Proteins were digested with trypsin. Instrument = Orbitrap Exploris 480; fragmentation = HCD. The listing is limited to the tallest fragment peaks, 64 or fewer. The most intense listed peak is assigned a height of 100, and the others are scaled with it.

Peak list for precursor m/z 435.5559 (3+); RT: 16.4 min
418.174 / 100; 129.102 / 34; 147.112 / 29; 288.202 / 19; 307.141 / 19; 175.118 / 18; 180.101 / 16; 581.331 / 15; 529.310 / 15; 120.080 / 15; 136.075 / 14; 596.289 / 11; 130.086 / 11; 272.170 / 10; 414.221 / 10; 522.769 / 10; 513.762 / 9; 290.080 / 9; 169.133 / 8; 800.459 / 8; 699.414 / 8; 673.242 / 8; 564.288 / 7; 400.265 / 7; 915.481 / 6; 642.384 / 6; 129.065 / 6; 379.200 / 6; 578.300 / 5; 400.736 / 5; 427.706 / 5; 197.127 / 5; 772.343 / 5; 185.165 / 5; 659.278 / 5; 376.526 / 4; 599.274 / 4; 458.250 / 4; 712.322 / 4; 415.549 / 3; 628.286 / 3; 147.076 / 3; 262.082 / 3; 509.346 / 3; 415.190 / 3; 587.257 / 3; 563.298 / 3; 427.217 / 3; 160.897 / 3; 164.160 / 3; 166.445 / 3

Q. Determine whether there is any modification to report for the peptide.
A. Yes, it has oxidation on M2.

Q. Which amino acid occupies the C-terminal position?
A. The residue is arginine (R).

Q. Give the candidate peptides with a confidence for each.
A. LM[Oxidation]EDTGLEKPR, firm, 99%

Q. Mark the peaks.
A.
175.118,y1
529.310,y4
596.289,y10 2+
272.170,y2
414.221,parent-CH4SO 3+
522.769,y9 2+
513.762,y9-H2O 2+
800.459,y7
699.414,y6
564.288,y10-CH4SO 2+
400.265,y3
915.481,y8
642.384,y5
400.736,y7 2+
197.127,b2-CH4SO
458.250,y8 2+

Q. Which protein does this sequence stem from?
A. Paralyzed arrest at two-fold protein 6 (pat-6, O16785), residues 337 to 347.